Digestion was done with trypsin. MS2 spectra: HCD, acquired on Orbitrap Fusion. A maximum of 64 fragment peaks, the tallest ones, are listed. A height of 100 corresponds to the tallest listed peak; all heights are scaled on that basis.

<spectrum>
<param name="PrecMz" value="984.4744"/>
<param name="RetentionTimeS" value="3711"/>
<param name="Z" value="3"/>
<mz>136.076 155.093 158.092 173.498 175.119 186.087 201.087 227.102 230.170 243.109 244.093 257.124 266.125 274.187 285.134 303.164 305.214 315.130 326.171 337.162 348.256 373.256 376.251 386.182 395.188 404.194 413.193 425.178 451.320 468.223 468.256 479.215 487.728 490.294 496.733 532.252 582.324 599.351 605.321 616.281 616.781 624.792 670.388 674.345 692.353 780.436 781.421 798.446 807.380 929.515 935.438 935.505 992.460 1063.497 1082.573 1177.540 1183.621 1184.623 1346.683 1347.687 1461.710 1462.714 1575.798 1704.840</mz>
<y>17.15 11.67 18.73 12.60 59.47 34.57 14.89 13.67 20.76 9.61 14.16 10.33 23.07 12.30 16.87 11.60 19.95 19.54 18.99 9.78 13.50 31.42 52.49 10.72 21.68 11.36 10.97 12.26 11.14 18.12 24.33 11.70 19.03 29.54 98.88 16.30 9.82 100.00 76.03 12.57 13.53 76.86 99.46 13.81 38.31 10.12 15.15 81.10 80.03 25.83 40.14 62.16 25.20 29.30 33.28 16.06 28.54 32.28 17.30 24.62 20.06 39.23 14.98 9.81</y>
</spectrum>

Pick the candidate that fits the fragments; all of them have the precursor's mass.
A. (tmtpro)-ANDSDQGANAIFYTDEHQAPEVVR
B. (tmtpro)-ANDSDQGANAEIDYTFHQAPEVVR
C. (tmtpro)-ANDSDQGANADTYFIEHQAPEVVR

B
Matched b and y ions: 17 for A, 21 for B and 17 for C.

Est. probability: 99%
Explained peaks: 136.08 -> Imm-Y, 158.09 -> y1-17, 175.12 -> y1, 186.09 -> int QG, 201.09 -> int AE, 227.10 -> int PE, 243.11 -> int GAN, 244.09 -> int DQ, 257.12 -> int QGA, 266.13 -> int HQ, 274.19 -> y2, 285.13 -> int FH, 305.21 -> intact tag, 315.13 -> int NAE, 326.17 -> int PEV, 337.16 -> int HQA, 348.26 -> a1, 373.26 -> y3, 376.25 -> b1, 386.18 -> int TFH, 413.19 -> int FHQ, 468.26 -> y8^2, 490.29 -> b2, 582.32 -> y5-17, 599.35 -> y5, 605.32 -> b3, 670.39 -> y6, 674.35 -> b4-18, 692.35 -> b4, 780.44 -> y7-18, 781.42 -> y7-17, 798.45 -> y7, 807.38 -> b5, 935.44 -> b6, 935.51 -> y8, 992.46 -> b7, 1063.50 -> b8, 1082.57 -> y9, 1177.54 -> b9, 1183.62 -> y10, 1184.62 -> y10 iso1, 1346.68 -> y11, 1347.69 -> y11 iso1, 1461.71 -> y12